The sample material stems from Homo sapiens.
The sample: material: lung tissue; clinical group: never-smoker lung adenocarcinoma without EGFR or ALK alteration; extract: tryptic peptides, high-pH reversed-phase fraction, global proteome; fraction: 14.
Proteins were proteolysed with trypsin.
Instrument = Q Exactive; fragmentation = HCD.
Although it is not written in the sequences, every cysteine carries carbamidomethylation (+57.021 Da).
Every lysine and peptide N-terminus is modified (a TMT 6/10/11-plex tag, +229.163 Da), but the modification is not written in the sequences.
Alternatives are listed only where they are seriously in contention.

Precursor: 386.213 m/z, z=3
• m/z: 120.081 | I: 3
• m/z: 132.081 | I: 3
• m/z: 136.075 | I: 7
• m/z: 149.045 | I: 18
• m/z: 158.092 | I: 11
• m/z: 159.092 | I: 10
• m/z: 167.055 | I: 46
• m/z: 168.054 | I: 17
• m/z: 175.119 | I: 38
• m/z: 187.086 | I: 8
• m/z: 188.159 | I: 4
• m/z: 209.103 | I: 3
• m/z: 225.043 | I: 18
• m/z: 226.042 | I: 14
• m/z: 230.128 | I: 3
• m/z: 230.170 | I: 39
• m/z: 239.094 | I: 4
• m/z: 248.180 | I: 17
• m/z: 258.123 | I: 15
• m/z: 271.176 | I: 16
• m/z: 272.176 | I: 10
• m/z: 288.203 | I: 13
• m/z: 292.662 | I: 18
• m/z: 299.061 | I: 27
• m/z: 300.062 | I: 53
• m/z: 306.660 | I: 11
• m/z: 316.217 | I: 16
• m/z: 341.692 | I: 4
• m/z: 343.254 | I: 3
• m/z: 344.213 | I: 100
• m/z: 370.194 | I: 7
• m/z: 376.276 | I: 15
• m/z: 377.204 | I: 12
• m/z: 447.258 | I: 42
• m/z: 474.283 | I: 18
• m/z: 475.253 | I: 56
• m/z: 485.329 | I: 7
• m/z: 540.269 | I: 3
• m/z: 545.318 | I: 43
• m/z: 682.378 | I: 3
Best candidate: NMHAWLR
Est. probability: 99%
Modified residues: only the fixed ones
Formula: C49[13C]4H82N15[15N]O11S
Theoretical neutral mass: 1155.6174 Da
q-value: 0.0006
Protein: Cyclin-G-associated kinase (GAK, O14976)
Stretches of unproven order: none
Matched peaks: 158.092 y1-NH3, 159.092 immonium W, 175.119 y1, 209.103 internal HA, 230.128 internal AW-CO, 230.170 intact tag, 258.123 internal AW, 271.176 y2-NH3, 288.203 y2, 306.660 b3^2, 316.217 a1, 341.692 y5^2, 344.213 b1, 447.258 a2, 474.283 y3, 475.253 b2, 545.318 y4, 682.378 y5